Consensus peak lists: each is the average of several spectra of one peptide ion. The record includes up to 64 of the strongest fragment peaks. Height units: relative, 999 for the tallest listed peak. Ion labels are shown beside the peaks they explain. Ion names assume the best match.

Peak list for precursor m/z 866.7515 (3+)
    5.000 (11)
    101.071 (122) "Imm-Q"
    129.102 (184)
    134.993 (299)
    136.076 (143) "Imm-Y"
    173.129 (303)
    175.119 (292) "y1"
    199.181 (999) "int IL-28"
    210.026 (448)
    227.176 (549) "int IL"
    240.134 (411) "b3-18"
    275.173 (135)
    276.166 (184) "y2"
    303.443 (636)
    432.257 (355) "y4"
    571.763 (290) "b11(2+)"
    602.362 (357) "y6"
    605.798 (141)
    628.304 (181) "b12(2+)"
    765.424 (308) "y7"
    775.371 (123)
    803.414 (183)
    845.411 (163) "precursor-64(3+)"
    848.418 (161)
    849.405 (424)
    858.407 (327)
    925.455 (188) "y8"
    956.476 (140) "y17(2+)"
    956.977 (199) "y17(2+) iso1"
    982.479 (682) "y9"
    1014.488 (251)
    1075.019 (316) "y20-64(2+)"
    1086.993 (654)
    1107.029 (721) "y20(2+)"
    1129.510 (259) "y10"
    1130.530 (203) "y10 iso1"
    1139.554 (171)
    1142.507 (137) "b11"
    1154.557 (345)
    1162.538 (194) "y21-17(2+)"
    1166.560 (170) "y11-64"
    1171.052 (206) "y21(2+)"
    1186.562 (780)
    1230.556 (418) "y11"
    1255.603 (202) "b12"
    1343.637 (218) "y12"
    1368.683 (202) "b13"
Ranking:
  ASVQGEDGRNQILTM(ox)GC(cam)YGIGVTR (high, 99%)
Modified residues: oxidation on M15 and carbamidomethylation on C17; Elemental formula: C106H176N34O38S2; Calculated mass: 2597.2326 Da; Matched intensity: 61%; Cleavages seen: 14 of 23; Source protein: Proline--tRNA ligase (proS, P16659); Residues the ladder does not order: A1-V3, G5-D7, G8-Q11, G19-I20, G21-V22

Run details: Organism: Escherichia coli. The fragmentation method was HCD.